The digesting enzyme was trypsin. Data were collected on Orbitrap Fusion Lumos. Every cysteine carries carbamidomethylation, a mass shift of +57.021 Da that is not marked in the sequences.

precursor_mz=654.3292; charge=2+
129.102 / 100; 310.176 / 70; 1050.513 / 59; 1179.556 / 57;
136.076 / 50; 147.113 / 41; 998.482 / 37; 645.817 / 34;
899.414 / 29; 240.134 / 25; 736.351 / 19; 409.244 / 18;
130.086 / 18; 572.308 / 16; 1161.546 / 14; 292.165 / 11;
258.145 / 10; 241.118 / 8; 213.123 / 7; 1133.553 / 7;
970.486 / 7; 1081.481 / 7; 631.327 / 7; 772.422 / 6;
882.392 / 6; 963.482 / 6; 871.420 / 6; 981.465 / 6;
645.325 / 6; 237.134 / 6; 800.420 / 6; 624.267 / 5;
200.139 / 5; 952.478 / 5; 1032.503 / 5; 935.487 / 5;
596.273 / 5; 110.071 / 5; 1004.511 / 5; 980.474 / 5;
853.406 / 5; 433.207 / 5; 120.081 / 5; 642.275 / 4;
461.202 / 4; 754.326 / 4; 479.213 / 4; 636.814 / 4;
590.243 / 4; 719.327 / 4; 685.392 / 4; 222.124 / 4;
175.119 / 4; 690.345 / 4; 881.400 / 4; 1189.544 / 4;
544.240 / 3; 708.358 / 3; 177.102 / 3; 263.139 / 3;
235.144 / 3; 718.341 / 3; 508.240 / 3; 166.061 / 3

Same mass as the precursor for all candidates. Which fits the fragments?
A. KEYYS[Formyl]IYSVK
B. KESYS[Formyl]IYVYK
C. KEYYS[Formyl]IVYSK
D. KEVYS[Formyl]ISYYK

B

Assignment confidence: 85%
Could also be: KES[Formyl]YSIYVYK (prob. 5%)
What each peak is (top candidate): 129.102 (y_1-H2O); 310.176 (y_2); 1050.513 (y_8); 1179.556 (y_9); 136.076 (Imm-Y); 147.113 (y_1); 998.482 (b_8); 645.817 (p-NH3++); 899.414 (b_7); 240.134 (b_2-H2O); 736.351 (b_6); 409.244 (y_3); 130.086 (y_1-NH3); 572.308 (y_4); 1161.546 (b_9); 292.165 (y_2-H2O); 258.145 (b_2); 241.118 (b_2-NH3); 1133.553 (a_9); 970.486 (a_8); 882.392 (b_7-NH3); 963.482 (y_7); 871.420 (a_7); 981.465 (b_8-NH3); 645.325 (p-H2O++); 800.420 (y_6); 1032.503 (y_8-H2O); 980.474 (b_8-H2O); 479.213 (int SYS[Formyl]I); 719.327 (b_6-NH3); 685.392 (y_5); 881.400 (b_7-H2O); 708.358 (a_6); 263.139 (int YV); 235.144 (int YV-CO); 718.341 (b_6-H2O); 508.240 (b_4)